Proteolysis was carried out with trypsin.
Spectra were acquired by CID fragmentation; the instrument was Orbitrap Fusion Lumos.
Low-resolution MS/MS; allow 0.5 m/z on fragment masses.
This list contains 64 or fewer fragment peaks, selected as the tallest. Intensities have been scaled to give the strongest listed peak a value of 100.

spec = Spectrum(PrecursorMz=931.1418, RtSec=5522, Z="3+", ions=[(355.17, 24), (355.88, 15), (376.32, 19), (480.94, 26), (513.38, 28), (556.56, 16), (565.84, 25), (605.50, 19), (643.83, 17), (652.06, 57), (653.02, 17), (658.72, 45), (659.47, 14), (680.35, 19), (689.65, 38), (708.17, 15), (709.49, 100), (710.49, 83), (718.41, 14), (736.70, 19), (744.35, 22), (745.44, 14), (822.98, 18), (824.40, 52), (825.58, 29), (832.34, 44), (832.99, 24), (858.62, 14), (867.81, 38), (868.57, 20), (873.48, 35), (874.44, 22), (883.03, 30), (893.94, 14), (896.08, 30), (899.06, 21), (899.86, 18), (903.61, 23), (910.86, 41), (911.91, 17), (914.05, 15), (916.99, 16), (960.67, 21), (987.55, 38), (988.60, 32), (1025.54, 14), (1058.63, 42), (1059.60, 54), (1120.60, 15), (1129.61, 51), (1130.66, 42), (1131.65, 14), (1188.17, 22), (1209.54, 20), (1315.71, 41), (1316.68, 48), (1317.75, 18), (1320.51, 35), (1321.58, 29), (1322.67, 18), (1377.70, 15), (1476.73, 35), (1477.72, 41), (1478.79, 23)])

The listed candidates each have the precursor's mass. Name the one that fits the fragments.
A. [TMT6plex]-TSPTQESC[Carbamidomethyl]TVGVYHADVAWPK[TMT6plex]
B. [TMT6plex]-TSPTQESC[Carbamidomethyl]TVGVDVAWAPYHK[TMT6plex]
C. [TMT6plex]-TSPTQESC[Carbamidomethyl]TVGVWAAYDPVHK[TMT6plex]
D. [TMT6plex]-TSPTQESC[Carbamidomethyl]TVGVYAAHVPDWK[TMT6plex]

Candidate C.

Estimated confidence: firm
Assigned peaks:
709.49	y4
652.06	b10-18(2+)
824.40	y5
1129.61	y8
832.34	b13(2+)
1058.63	y7
1130.66	y8 iso1
1315.71	y9
1477.72	b12 iso1
689.65	b11(2+)
987.55	y6
867.81	b14(2+)
1476.73	b12
1320.51	b10
873.48	b6
825.58	y5 iso1
1321.58	b10 iso1
513.38	y2
480.94	b7(2+)
874.44	b6 iso1
744.35	b5
680.35	b11-18(2+)
376.32	y1
736.70	y11(2+)
822.98	b13-18(2+)
1377.70	b11
708.17	y10(2+)
1120.60	b8
893.94	b15-18(2+)
858.62	b14-18(2+)